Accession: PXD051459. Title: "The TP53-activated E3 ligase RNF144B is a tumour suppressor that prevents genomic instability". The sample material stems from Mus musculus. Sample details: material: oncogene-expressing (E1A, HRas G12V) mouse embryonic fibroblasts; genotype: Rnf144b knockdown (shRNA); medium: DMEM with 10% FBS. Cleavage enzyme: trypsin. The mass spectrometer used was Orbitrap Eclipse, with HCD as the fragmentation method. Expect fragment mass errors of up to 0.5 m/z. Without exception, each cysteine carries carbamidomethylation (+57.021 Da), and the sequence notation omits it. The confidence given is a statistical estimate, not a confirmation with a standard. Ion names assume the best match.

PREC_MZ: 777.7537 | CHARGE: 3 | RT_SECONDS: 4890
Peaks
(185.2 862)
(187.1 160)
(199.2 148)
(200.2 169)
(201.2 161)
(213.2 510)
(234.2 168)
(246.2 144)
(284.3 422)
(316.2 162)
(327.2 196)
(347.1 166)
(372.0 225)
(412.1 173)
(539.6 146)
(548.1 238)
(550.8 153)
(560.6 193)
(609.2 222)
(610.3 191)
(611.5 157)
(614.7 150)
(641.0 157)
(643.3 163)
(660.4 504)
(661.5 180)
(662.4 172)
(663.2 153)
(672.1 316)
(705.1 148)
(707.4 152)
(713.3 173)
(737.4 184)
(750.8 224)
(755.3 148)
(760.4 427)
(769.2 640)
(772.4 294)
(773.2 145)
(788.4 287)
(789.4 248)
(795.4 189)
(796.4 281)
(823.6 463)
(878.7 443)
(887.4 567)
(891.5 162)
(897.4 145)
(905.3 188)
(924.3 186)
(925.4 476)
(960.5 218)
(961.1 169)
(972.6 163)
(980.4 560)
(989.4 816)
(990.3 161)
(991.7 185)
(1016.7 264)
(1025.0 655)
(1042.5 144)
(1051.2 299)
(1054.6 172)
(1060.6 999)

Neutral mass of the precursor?
By the relation M = (m/z − 1.00728) × 3, M is 2330.239 Da.

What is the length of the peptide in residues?
The peptide has 22 residues.

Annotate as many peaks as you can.
234.2 y2 +SK
660.4 y6
1016.7 y9 +EVK
887.4 y16^2+
960.5 y17^2+ +F
641.0 y17^3+
989.4 y18^2+ +G
1025.0 y19^2+ +A
213.2 b2 +LV
284.3 b3 +A
185.2 a2
772.4 b15^2+ or y14^2+
788.4 b8 or y7
661.5 y6 M+1

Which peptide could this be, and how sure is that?
LVAAGFQTAEDVLEVKPSELSK
Est. probability: 99%

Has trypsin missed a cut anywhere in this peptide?
None were missed.

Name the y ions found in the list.
y2, y6, y9, y16, y17, y18 and y19.